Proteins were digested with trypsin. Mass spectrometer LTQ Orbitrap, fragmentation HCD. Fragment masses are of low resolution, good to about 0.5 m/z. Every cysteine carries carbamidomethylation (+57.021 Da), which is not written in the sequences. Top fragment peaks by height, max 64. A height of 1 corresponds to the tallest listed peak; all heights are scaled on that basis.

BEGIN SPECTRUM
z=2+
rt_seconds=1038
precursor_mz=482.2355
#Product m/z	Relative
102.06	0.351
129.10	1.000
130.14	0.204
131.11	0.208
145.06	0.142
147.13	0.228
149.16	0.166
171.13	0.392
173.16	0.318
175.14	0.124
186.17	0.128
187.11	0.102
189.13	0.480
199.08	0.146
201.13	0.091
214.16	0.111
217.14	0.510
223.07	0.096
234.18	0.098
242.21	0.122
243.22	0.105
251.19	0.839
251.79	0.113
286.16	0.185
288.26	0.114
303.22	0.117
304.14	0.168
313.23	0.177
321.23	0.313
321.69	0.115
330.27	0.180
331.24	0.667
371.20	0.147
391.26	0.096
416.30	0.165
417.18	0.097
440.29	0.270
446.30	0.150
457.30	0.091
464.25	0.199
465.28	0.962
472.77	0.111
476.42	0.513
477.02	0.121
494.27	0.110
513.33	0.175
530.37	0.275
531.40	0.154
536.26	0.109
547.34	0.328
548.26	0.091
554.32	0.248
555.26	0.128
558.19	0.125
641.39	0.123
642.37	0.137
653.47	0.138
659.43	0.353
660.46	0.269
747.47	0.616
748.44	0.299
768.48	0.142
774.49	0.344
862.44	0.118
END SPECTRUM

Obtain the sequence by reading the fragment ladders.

The precursor has m/z 482.2355 and charge 2+, which gives a neutral mass of 962.456 Da.

In the y series, reading runs from the C-terminus and begins at water plus a proton (19.018):
y1 147.13: +128.11 = K/Q
y2 234.18: +87.05 = S
y3 331.24: +97.06 = P
y4 446.30: +115.06 = D
y5 547.34: +101.04 = T
y6 660.46: +113.12 = L/I
y7 747.47: +87.01 = S
y8 862.44: +114.97 = D
From the last y ion to the whole peptide (MH+): 101.02 = T

In the b series, reading runs from the N-terminus and begins at a proton (1.007):
b2 217.14: +216.13 = possibly D + T, or E + S
b3 304.14: +87.00 = S

So the match is TDSLTDPSK, and its mass works out to 962.456 Da. The steps do not tell L from I or K from Q, so the letters chosen there are not shown by the ladders.

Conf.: very strong, 99%
Assignments:
129.10 → y1-H2O
147.13 → y1
189.13 → a2
199.08 → b2-H2O
217.14 → b2
234.18 → y2
286.16 → b3-H2O
304.14 → b3
313.23 → y3-H2O
331.24 → y3
446.30 → y4
547.34 → y5
548.26 → y5 iso1
642.37 → y6-H2O
660.46 → y6
747.47 → y7
748.44 → y7 iso1
862.44 → y8